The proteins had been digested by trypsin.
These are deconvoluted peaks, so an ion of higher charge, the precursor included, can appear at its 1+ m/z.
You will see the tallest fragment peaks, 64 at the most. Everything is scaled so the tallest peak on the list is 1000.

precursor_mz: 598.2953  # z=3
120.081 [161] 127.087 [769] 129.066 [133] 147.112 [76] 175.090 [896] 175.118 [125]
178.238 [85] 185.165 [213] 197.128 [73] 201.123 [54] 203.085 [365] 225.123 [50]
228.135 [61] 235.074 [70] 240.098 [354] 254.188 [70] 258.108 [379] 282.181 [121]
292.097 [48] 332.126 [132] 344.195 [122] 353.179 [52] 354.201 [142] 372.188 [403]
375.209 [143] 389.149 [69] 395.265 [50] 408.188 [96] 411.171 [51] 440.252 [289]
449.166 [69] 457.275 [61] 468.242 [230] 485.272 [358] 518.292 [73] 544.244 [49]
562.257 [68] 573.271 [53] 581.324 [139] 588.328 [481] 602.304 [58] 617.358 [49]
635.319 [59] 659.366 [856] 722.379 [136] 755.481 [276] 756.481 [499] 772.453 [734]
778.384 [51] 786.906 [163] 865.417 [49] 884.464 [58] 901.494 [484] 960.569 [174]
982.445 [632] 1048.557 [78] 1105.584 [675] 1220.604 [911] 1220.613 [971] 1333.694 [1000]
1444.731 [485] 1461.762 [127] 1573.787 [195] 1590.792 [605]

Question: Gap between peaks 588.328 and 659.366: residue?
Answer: The gap is 71.038, which matches alanine (A), residue mass 71.037.

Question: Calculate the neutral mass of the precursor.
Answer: Taking the proton mass 1.00728 off the m/z and then multiplying by 3 gives 1791.864 Da.

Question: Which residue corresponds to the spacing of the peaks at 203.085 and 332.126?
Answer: A residue mass of 129.043, that of glutamate (E), matches the observed gap of 129.041.

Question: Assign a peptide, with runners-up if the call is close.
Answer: AMEQLN[+0.9840]GFELAGRPMK
Assignment confidence: 0.99

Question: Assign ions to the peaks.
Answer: {"120.081": "immonium F", "129.066": "internal-AG", "147.112": "y1", "175.090": "a2", "203.085": "b2", "240.098": "internal-EQ-H2O", "258.108": "internal-EQ", "332.126": "b3", "375.209": "y3", "389.149": "internal-MEQ", "449.166": "internal-N[+0.9840]GFE", "573.271": "b5", "588.328": "y5", "602.304": "y11-NH3++", "659.366": "y6", "722.379": "y13-H2O++", "772.453": "y7", "786.906": "y14-H2O++", "884.464": "y8-NH3", "901.494": "y8", "1048.557": "y9", "1105.584": "y10", "1220.613": "y11", "1333.694": "y12", "1444.731": "y13-NH3", "1461.762": "y13", "1573.787": "y14-NH3", "1590.792": "y14"}